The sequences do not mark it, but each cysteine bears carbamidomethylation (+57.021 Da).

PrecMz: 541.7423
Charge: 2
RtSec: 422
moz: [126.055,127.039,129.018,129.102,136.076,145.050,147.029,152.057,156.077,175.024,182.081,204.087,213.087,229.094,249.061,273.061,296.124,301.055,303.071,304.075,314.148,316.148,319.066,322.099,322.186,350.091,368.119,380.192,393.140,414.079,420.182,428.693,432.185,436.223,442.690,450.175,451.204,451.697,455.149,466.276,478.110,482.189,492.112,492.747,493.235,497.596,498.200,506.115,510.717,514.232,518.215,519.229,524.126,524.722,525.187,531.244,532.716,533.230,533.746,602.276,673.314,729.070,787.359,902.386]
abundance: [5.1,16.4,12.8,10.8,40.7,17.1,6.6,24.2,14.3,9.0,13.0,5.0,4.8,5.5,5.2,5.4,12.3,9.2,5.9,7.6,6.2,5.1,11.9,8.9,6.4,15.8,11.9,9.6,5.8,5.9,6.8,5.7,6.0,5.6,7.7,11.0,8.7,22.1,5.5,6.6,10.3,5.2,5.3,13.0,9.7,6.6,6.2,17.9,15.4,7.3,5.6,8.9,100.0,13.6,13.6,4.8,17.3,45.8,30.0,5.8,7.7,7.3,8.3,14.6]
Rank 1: TGKEDAANNY
Assignment confidence: confident
Modifications: none
Molecular formula: C44H67N13O19
Calculated monoisotopic mass: 1081.4676 Da
Intensity explained: 20%
Precursor neutral mass: 1081.470 Da
Order not shown by the fragments: T1-D5
Peaks accounted for:
182.081  y1
296.124  y2
531.244  b5
602.276  b6
673.314  b7
787.359  b8
451.204  b9²⁺
393.140  y3-NH3
442.690  b9-NH3²⁺
533.230  precursor-NH3²⁺
136.076  imm(Y)

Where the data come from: In terms of species, the sample is from Homo sapiens. No protease digestion was performed before the peptides were measured. The fragmentation method was HCD.